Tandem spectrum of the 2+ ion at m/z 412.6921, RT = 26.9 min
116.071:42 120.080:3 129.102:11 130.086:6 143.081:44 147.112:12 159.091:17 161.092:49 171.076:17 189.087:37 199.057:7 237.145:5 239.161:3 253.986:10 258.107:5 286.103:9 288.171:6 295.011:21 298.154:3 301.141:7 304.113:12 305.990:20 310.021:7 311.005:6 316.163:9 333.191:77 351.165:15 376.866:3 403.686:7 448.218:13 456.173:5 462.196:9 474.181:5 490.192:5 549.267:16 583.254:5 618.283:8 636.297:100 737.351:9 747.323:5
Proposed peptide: STSTDWK
ID confidence: 0.99
Competing matches: none in contention
Elemental formula: C35H53N9O14 | Theoretical neutral mass: 823.3712 Da | Error: -1.9 ppm | Intensity explained: 65% | Precursor neutral mass: 823.370 Da | Residues whose order the peaks leave open: none
Peak identities:
y1-H2O	129.102
y1-NH3	130.086
y1	147.112
immonium W	159.091
a2	161.092
b2-H2O	171.076
b2	189.087
b3-H2O	258.107
internal STD-H2O	286.103
internal STD	304.113
y2-NH3	316.163
y2	333.191
p-H2O++	403.686
y3	448.218
b5-H2O	474.181
internal STDW	490.192
y4	549.267
y5-H2O	618.283
y5	636.297
y6	737.351

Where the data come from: Organism of origin: Homo sapiens. Fragmented using HCD.